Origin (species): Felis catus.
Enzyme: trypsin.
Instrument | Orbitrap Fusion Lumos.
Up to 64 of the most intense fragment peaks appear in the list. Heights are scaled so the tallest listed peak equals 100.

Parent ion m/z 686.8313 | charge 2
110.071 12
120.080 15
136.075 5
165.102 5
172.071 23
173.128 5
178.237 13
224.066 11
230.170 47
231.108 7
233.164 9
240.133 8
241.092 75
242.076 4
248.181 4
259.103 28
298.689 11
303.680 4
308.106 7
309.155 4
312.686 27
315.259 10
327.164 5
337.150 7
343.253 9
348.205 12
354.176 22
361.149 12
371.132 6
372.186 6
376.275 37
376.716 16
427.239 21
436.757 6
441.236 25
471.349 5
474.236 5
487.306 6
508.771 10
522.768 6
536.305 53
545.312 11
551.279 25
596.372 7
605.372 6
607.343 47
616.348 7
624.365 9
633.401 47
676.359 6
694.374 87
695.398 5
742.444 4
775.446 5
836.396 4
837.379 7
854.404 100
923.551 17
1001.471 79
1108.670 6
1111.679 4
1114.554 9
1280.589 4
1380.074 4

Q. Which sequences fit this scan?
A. NGSLFC(+57.02)SAC(+57.02)K(+229.16) (very high)

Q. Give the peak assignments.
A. {"immonium F": 120.080, "b2": 172.071, "tag ion": 230.170, "a3": 231.108, "b3-H2O": 241.092, "b3-NH3": 242.076, "b3": 259.103, "internal-FC(+57.02)": 308.106, "b4-H2O": 354.176, "b4": 372.186, "y1": 376.275, "y2": 536.305, "y3": 607.343, "y4-H2O": 676.359, "y4": 694.374, "y5-H2O": 836.396, "y5-NH3": 837.379, "y5": 854.404, "y6": 1001.471, "y7": 1114.554}

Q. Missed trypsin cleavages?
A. Missed cleavages: none.

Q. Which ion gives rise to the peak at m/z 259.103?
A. The peak at m/z 259.103 is the ion b3, which here means the first 3 residues (NGS), charge 1+.